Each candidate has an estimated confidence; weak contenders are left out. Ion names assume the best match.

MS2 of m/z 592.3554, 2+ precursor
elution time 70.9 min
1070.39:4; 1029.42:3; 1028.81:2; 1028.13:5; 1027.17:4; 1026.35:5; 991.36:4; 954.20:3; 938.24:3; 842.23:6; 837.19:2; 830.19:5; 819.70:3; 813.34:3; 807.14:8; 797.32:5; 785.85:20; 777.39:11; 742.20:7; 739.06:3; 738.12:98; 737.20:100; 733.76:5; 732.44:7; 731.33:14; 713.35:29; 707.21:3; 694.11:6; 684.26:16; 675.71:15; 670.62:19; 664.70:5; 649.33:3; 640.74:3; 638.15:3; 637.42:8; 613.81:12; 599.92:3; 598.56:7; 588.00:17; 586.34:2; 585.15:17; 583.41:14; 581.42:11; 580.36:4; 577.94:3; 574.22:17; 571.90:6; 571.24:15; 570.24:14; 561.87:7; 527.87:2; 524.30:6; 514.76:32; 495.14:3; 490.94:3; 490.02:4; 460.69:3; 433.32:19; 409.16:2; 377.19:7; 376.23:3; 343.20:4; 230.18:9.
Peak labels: 583.41 -> prec-H2O^2+, 637.42 -> b3, 377.19 -> b1, 694.11 -> y6, 991.36 -> b7-H2O
Candidates, best first:
1) (tmt)-FIFTVTAR [good, 95%]
PTMs: a TMT 6/10/11-plex tag on the N-terminus
Chemical formula: C54[13C]4H91N12[15N]O13
Calculated mass: 1182.6964 Da
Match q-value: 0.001
From protein: Protocadherin 9 (Pcdh9, F8VPK8)
Protein's organism: Mus musculus
Residues the ladder does not order: T4-R8

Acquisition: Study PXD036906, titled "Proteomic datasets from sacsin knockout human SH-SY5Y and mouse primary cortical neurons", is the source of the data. Sample: Mus musculus. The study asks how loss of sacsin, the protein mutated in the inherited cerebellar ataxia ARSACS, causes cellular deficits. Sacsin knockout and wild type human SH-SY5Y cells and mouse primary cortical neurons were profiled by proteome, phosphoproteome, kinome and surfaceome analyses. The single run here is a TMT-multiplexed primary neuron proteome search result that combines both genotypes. Proteolytic enzyme: trypsin. Fragmentation mode: CID. Low-resolution MS/MS; allow 0.5 m/z on fragment masses.